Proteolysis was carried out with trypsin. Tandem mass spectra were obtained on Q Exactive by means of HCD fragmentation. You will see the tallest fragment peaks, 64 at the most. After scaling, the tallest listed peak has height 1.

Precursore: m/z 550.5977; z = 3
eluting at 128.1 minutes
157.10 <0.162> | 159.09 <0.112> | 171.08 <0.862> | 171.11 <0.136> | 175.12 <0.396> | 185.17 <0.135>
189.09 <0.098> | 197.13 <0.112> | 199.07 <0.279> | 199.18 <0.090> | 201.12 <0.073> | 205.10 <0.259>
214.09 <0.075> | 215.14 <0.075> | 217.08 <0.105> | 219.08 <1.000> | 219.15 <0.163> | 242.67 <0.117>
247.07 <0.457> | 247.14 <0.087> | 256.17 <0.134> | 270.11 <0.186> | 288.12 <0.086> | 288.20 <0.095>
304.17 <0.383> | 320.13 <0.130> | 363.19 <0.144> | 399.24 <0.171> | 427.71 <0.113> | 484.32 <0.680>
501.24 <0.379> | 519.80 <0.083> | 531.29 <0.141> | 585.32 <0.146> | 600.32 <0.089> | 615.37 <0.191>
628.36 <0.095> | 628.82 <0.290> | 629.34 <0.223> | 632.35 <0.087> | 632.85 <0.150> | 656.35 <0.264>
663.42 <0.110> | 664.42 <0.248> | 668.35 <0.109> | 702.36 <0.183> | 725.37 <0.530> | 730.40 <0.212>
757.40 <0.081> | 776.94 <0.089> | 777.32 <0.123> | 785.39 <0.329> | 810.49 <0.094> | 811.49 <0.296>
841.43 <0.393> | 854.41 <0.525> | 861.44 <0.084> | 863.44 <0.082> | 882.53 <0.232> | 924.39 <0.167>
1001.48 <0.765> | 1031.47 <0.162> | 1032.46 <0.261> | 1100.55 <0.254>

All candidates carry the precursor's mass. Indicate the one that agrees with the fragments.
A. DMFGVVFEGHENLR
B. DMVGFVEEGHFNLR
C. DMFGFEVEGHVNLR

A
Compare the matched b and y ions: 15 for A, 7 for B and 6 for C.

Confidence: 0.99
Peak labels:
175.12 → y(1)
219.08 → a(2)
247.07 → b(2)
256.17 → internal GVV
288.20 → y(2)
304.17 → internal FGV
363.19 → y(6)++
427.71 → y(7)++
501.24 → y(8)++
531.29 → y(4)
600.32 → y(10)++
628.82 → y(11)++
668.35 → y(5)
702.36 → y(12)++
725.37 → y(6)
854.41 → y(7)
1001.48 → y(8)
1100.55 → y(9)